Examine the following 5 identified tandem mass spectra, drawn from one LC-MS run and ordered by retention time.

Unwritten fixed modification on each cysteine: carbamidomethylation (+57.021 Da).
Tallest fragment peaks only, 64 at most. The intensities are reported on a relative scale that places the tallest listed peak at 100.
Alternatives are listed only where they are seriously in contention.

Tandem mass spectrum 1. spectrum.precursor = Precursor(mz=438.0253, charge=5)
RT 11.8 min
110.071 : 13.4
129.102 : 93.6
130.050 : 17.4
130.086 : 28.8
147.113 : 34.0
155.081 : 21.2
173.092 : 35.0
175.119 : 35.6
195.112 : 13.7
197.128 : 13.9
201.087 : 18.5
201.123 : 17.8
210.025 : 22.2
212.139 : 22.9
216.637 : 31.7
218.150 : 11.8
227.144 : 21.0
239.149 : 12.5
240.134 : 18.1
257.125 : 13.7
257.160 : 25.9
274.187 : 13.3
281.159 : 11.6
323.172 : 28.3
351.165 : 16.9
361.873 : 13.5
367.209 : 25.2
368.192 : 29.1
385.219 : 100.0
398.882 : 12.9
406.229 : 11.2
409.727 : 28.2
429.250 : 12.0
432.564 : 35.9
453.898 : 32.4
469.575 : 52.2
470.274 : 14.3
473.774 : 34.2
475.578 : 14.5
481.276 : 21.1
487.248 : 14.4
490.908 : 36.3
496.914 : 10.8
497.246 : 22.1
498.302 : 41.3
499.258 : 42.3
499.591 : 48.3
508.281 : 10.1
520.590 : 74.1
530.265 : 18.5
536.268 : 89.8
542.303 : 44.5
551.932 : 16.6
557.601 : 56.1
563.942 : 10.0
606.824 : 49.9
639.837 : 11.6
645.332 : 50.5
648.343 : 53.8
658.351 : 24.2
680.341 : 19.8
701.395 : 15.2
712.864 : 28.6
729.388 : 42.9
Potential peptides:
1. KQQLEAEM[Oxidation]EHKKEETRR [99%]
What each peak is:
110.071 : 13.4 = imm H
129.102 : 93.6 = none
130.050 : 17.4 = none
130.086 : 28.8 = none
147.113 : 34.0 = none
155.081 : 21.2 = none
173.092 : 35.0 = none
175.119 : 35.6 = y1+
195.112 : 13.7 = none
197.128 : 13.9 = none
201.087 : 18.5 = none
201.123 : 17.8 = none
210.025 : 22.2 = none
212.139 : 22.9 = none
216.637 : 31.7 = y3++
218.150 : 11.8 = none
227.144 : 21.0 = none
239.149 : 12.5 = b2-H2O+
240.134 : 18.1 = b2-NH3+
257.125 : 13.7 = none
257.160 : 25.9 = b2+
274.187 : 13.3 = none
281.159 : 11.6 = y4++
323.172 : 28.3 = none
351.165 : 16.9 = none
361.873 : 13.5 = y8+++
367.209 : 25.2 = b3-H2O+
368.192 : 29.1 = b3-NH3+
385.219 : 100.0 = b3+
398.882 : 12.9 = none
406.229 : 11.2 = none
409.727 : 28.2 = y6++
429.250 : 12.0 = none
432.564 : 35.9 = none
453.898 : 32.4 = y10+++
469.575 : 52.2 = none
470.274 : 14.3 = none
473.774 : 34.2 = y7++
475.578 : 14.5 = none
481.276 : 21.1 = b4-NH3+
487.248 : 14.4 = none
490.908 : 36.3 = none
496.914 : 10.8 = y11+++
497.246 : 22.1 = none
498.302 : 41.3 = b4+
499.258 : 42.3 = none
499.591 : 48.3 = b12+++
508.281 : 10.1 = none
520.590 : 74.1 = y12+++
530.265 : 18.5 = none
536.268 : 89.8 = none
542.303 : 44.5 = y8++
551.932 : 16.6 = none
557.601 : 56.1 = none
563.942 : 10.0 = none
606.824 : 49.9 = y9++
639.837 : 11.6 = none
645.332 : 50.5 = none
648.343 : 53.8 = y10-CH4SO++
658.351 : 24.2 = none
680.341 : 19.8 = y10++
701.395 : 15.2 = none
712.864 : 28.6 = none
729.388 : 42.9 = none

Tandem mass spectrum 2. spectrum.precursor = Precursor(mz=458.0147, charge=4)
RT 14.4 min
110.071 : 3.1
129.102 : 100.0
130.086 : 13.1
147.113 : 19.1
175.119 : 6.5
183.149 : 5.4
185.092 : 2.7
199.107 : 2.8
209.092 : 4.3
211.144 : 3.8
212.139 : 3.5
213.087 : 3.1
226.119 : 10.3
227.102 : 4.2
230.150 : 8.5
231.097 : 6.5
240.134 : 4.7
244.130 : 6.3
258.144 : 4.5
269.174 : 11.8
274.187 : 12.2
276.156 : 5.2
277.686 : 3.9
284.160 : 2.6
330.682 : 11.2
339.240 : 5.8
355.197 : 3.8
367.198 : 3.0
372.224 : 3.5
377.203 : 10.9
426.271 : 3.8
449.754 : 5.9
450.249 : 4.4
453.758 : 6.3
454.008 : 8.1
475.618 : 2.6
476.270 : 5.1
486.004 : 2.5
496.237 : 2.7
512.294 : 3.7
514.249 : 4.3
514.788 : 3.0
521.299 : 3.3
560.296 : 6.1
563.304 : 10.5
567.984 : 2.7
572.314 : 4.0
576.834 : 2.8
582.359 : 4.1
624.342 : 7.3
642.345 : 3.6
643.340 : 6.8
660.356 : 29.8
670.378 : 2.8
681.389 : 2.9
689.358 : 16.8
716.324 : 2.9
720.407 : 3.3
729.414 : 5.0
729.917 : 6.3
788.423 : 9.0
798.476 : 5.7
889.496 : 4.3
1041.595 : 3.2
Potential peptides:
1. KDKPIKTETKPSVTEK [99%]
What each peak is:
110.071 : 3.1 = none
129.102 : 100.0 = y1-H2O+
130.086 : 13.1 = y1-NH3+
147.113 : 19.1 = y1+
175.119 : 6.5 = none
183.149 : 5.4 = int PI-CO
185.092 : 2.7 = int PS
199.107 : 2.8 = none
209.092 : 4.3 = none
211.144 : 3.8 = int PI
212.139 : 3.5 = int KT-H2O
213.087 : 3.1 = int TE-H2O
226.119 : 10.3 = b2-H2O+
227.102 : 4.2 = b2-NH3+
230.150 : 8.5 = int KT
231.097 : 6.5 = int TE
240.134 : 4.7 = none
244.130 : 6.3 = b2+
258.144 : 4.5 = y2-H2O+
269.174 : 11.8 = none
274.187 : 12.2 = none
276.156 : 5.2 = y2+
277.686 : 3.9 = none
284.160 : 2.6 = int PSV
330.682 : 11.2 = y6++
339.240 : 5.8 = int KPI
355.197 : 3.8 = b3-NH3+
367.198 : 3.0 = none
372.224 : 3.5 = b3+
377.203 : 10.9 = y3+
426.271 : 3.8 = none
449.754 : 5.9 = none
450.249 : 4.4 = none
453.758 : 6.3 = p-NH3++++
454.008 : 8.1 = p-NH3++++ isotope
475.618 : 2.6 = none
476.270 : 5.1 = y4+
486.004 : 2.5 = none
496.237 : 2.7 = none
512.294 : 3.7 = b9-H2O++
514.249 : 4.3 = int PSVTE
514.788 : 3.0 = none
521.299 : 3.3 = b9++
560.296 : 6.1 = y10++
563.304 : 10.5 = y5+
567.984 : 2.7 = none
572.314 : 4.0 = none
576.834 : 2.8 = b10-NH3++
582.359 : 4.1 = b5+
624.342 : 7.3 = y11++
642.345 : 3.6 = y6-H2O+
643.340 : 6.8 = none
660.356 : 29.8 = y6+
670.378 : 2.8 = int PIKTET
681.389 : 2.9 = none
689.358 : 16.8 = none
716.324 : 2.9 = none
720.407 : 3.3 = y13-H2O++
729.414 : 5.0 = y13++
729.917 : 6.3 = y13++ isotope
788.423 : 9.0 = none
798.476 : 5.7 = none
889.496 : 4.3 = y8+
1041.595 : 3.2 = b9+

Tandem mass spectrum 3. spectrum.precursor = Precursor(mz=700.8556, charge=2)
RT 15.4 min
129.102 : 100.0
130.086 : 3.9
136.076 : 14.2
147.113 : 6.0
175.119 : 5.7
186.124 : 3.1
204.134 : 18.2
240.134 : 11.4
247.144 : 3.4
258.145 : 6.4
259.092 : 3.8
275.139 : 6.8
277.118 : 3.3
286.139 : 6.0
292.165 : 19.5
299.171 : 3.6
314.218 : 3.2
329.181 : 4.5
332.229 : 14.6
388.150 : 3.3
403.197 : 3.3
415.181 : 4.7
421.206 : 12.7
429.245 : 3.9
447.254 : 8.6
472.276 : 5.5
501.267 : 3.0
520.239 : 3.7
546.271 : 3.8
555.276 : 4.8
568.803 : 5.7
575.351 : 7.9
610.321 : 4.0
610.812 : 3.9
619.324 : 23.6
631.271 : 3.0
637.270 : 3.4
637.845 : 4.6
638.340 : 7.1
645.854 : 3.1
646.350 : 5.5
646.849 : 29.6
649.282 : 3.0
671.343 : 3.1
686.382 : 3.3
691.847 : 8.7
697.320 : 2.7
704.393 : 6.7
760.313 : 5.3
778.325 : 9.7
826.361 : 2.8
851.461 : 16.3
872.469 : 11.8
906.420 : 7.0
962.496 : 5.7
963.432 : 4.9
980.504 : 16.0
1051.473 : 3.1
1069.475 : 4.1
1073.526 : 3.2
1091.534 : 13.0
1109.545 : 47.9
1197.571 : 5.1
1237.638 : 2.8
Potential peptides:
1. YKEEFEKN[Deamidated]KGK [99%]
What each peak is:
129.102 : 100.0 = y1-H2O+
130.086 : 3.9 = y1-NH3+
136.076 : 14.2 = imm Y
147.113 : 6.0 = y1+
175.119 : 5.7 = none
186.124 : 3.1 = y2-H2O+
204.134 : 18.2 = y2+
240.134 : 11.4 = int KE-H2O
247.144 : 3.4 = none
258.145 : 6.4 = int KE
259.092 : 3.8 = int EE
275.139 : 6.8 = b2-NH3+
277.118 : 3.3 = int EF
286.139 : 6.0 = none
292.165 : 19.5 = b2+
299.171 : 3.6 = none
314.218 : 3.2 = y3-H2O+
329.181 : 4.5 = none
332.229 : 14.6 = y3+
388.150 : 3.3 = none
403.197 : 3.3 = b3-H2O+
415.181 : 4.7 = none
421.206 : 12.7 = b3+
429.245 : 3.9 = y4-H2O+
447.254 : 8.6 = y4+
472.276 : 5.5 = none
501.267 : 3.0 = int EKN[Deamidated]K
520.239 : 3.7 = int FEKN[Deamidated]
546.271 : 3.8 = y9-H2O++
555.276 : 4.8 = y9++
568.803 : 5.7 = none
575.351 : 7.9 = y5+
610.321 : 4.0 = y10-H2O++
610.812 : 3.9 = y10-NH3++
619.324 : 23.6 = y10++
631.271 : 3.0 = none
637.270 : 3.4 = none
637.845 : 4.6 = none
638.340 : 7.1 = none
645.854 : 3.1 = none
646.350 : 5.5 = none
646.849 : 29.6 = none
649.282 : 3.0 = none
671.343 : 3.1 = none
686.382 : 3.3 = y6-H2O+
691.847 : 8.7 = p-H2O++
697.320 : 2.7 = b5+
704.393 : 6.7 = y6+
760.313 : 5.3 = none
778.325 : 9.7 = none
826.361 : 2.8 = b6+
851.461 : 16.3 = y7+
872.469 : 11.8 = none
906.420 : 7.0 = none
962.496 : 5.7 = y8-H2O+
963.432 : 4.9 = none
980.504 : 16.0 = y8+
1051.473 : 3.1 = b8-H2O+
1069.475 : 4.1 = b8+
1073.526 : 3.2 = none
1091.534 : 13.0 = y9-H2O+
1109.545 : 47.9 = y9+
1197.571 : 5.1 = b9+
1237.638 : 2.8 = y10+

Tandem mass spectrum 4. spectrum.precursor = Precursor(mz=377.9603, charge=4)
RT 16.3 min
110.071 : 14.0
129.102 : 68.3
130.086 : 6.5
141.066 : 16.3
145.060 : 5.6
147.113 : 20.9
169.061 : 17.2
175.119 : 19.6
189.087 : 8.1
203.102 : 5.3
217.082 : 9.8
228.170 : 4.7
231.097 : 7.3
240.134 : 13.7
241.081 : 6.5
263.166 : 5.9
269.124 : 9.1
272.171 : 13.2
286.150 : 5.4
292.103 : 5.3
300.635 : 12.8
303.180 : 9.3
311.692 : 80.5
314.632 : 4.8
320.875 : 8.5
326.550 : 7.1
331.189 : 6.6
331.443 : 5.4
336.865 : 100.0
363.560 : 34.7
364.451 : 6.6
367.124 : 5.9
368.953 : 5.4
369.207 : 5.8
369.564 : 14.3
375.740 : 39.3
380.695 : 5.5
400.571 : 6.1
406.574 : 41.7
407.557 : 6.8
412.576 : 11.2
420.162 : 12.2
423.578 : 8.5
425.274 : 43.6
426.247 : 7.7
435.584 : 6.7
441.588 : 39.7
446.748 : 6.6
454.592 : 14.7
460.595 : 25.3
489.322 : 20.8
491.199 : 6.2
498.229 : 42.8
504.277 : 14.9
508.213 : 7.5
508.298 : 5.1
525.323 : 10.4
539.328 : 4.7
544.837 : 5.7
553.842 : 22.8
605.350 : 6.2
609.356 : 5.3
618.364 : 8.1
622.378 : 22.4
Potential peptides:
1. EGSEEKVKPPRPR [99%]
What each peak is:
110.071 : 14.0 = none
129.102 : 68.3 = none
130.086 : 6.5 = none
141.066 : 16.3 = none
145.060 : 5.6 = int GS
147.113 : 20.9 = none
169.061 : 17.2 = b2-H2O+
175.119 : 19.6 = y1+
189.087 : 8.1 = int SE-CO
203.102 : 5.3 = none
217.082 : 9.8 = int SE
228.170 : 4.7 = int KV
231.097 : 7.3 = none
240.134 : 13.7 = none
241.081 : 6.5 = none
263.166 : 5.9 = y4++
269.124 : 9.1 = none
272.171 : 13.2 = y2+
286.150 : 5.4 = none
292.103 : 5.3 = none
300.635 : 12.8 = none
303.180 : 9.3 = y5-NH3++
311.692 : 80.5 = y5++
314.632 : 4.8 = none
320.875 : 8.5 = none
326.550 : 7.1 = y8+++
331.189 : 6.6 = none
331.443 : 5.4 = y11++++
336.865 : 100.0 = none
363.560 : 34.7 = none
364.451 : 6.6 = none
367.124 : 5.9 = none
368.953 : 5.4 = none
369.207 : 5.8 = none
369.564 : 14.3 = y9+++
375.740 : 39.3 = y6++
380.695 : 5.5 = none
400.571 : 6.1 = none
406.574 : 41.7 = none
407.557 : 6.8 = none
412.576 : 11.2 = y10+++
420.162 : 12.2 = none
423.578 : 8.5 = none
425.274 : 43.6 = y7++
426.247 : 7.7 = none
435.584 : 6.7 = none
441.588 : 39.7 = y11+++
446.748 : 6.6 = none
454.592 : 14.7 = none
460.595 : 25.3 = y12+++
489.322 : 20.8 = y8++
491.199 : 6.2 = none
498.229 : 42.8 = none
504.277 : 14.9 = none
508.213 : 7.5 = none
508.298 : 5.1 = y4-NH3+
525.323 : 10.4 = y4+
539.328 : 4.7 = none
544.837 : 5.7 = y9-H2O++
553.842 : 22.8 = y9++
605.350 : 6.2 = y5-NH3+
609.356 : 5.3 = y10-H2O++
618.364 : 8.1 = y10++
622.378 : 22.4 = y5+

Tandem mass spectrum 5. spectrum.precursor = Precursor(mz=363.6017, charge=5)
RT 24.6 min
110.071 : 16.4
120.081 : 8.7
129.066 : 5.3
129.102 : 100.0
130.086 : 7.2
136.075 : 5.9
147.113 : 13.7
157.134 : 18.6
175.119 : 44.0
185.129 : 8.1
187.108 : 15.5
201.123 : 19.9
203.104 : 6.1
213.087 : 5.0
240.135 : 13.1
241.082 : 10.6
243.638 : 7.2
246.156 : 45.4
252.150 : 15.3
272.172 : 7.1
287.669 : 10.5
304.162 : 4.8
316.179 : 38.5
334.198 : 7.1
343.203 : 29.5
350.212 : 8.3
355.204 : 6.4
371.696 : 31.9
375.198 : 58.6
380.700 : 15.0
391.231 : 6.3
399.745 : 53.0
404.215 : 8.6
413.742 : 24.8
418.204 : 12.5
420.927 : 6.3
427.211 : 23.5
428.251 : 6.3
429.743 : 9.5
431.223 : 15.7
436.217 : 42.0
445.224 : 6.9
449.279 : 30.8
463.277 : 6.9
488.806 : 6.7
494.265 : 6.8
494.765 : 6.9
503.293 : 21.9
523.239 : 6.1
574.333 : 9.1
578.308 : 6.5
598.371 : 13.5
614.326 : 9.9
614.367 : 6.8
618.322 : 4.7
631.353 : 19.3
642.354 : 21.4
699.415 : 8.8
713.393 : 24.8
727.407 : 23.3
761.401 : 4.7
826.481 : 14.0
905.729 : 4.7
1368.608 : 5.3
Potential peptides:
1. LAKREEVVEEGAKEAR [99%]
What each peak is:
110.071 : 16.4 = none
120.081 : 8.7 = none
129.066 : 5.3 = int GA
129.102 : 100.0 = none
130.086 : 7.2 = none
136.075 : 5.9 = none
147.113 : 13.7 = none
157.134 : 18.6 = a2+
175.119 : 44.0 = y1+
185.129 : 8.1 = b2+
187.108 : 15.5 = none
201.123 : 19.9 = none
203.104 : 6.1 = none
213.087 : 5.0 = none
240.135 : 13.1 = none
241.082 : 10.6 = none
243.638 : 7.2 = y4-NH3++
246.156 : 45.4 = y2+
252.150 : 15.3 = y4++
272.172 : 7.1 = none
287.669 : 10.5 = y5++
304.162 : 4.8 = none
316.179 : 38.5 = y6++
334.198 : 7.1 = none
343.203 : 29.5 = none
350.212 : 8.3 = none
355.204 : 6.4 = b6-H2O++
371.696 : 31.9 = y7-H2O++
375.198 : 58.6 = y3+
380.700 : 15.0 = y7++
391.231 : 6.3 = none
399.745 : 53.0 = none
404.215 : 8.6 = none
413.742 : 24.8 = b7++
418.204 : 12.5 = none
420.927 : 6.3 = none
427.211 : 23.5 = none
428.251 : 6.3 = none
429.743 : 9.5 = none
431.223 : 15.7 = none
436.217 : 42.0 = y8-H2O++
445.224 : 6.9 = y8++
449.279 : 30.8 = none
463.277 : 6.9 = b8++
488.806 : 6.7 = none
494.265 : 6.8 = none
494.765 : 6.9 = none
503.293 : 21.9 = y4+
523.239 : 6.1 = none
574.333 : 9.1 = y5+
578.308 : 6.5 = none
598.371 : 13.5 = b5+
614.326 : 9.9 = y6-NH3+
614.367 : 6.8 = none
618.322 : 4.7 = none
631.353 : 19.3 = y6+
642.354 : 21.4 = none
699.415 : 8.8 = a6+
713.393 : 24.8 = none
727.407 : 23.3 = b6+
761.401 : 4.7 = none
826.481 : 14.0 = b7+
905.729 : 4.7 = none
1368.608 : 5.3 = none

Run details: Source species: Homo sapiens. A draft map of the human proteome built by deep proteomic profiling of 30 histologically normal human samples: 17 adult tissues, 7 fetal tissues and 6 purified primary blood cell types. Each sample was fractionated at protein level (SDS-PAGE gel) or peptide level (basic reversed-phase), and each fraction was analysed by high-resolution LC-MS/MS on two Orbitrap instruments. Sample details: clinical group: histologically normal; time: adult; material: frontal cortex; extract: basic reversed-phase peptide fractionation; method: basic reversed-phase fractionation, LTQ Orbitrap Elite; fraction: 04. Digestion protease: trypsin. The peptide ions were fragmented by HCD.